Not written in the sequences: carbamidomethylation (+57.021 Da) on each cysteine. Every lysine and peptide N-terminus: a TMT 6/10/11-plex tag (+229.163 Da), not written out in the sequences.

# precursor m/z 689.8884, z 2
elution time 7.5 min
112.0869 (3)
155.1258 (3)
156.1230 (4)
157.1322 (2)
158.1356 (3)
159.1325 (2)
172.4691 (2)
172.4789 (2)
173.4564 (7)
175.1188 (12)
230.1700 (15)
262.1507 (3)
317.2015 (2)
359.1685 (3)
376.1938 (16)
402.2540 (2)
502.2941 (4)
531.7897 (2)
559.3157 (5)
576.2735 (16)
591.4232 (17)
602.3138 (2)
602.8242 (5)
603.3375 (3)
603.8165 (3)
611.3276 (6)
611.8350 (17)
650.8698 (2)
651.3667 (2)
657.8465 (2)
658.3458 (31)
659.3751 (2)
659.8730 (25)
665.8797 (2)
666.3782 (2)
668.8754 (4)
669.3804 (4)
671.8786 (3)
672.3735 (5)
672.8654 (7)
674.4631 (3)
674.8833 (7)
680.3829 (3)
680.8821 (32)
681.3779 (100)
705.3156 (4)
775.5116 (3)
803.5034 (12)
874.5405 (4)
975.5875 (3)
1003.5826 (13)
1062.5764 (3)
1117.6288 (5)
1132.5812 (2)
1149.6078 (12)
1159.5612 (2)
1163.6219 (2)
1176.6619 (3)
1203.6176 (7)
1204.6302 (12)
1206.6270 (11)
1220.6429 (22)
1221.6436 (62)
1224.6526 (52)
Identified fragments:
- y1+, 175.1188
- y2+, 262.1507
- y3+, 376.1938
- y5+, 576.2735
- y6+, 705.3156
- y7+, 1062.5764
- y7++, 531.7897
- b1+, 317.2015
- b2+, 674.4631
- b3+, 803.5034
- b4+, 874.5405
- b5+, 1003.5826
- b5++, 502.2941
- b6+, 1117.6288
- b6++, 559.3157
- y3-NH3+, 359.1685
- a3+, 775.5116
- a5+, 975.5875
- parent-H2O++, 680.8821
- parent-NH3++, 681.3779
- imm R-NH3, 112.0869
- whole tag, 230.1700
Leading candidate: SKEAENSR
Certainty: 99%
Mods: only the fixed ones
Matched intensity: 41%
Bonds covered: 7 of 7
Protein: Outer dense fiber protein 2 (ODF2, Q5BJF6)
Organism: Homo sapiens

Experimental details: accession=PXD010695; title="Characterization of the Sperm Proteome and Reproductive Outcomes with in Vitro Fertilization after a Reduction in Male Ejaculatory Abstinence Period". Sample: Homo sapiens. The sample: material: sperm from semen; clinical group: normal. Digestion: trypsin. The measurements used Orbitrap Fusion as the mass spectrometer and HCD for fragmentation.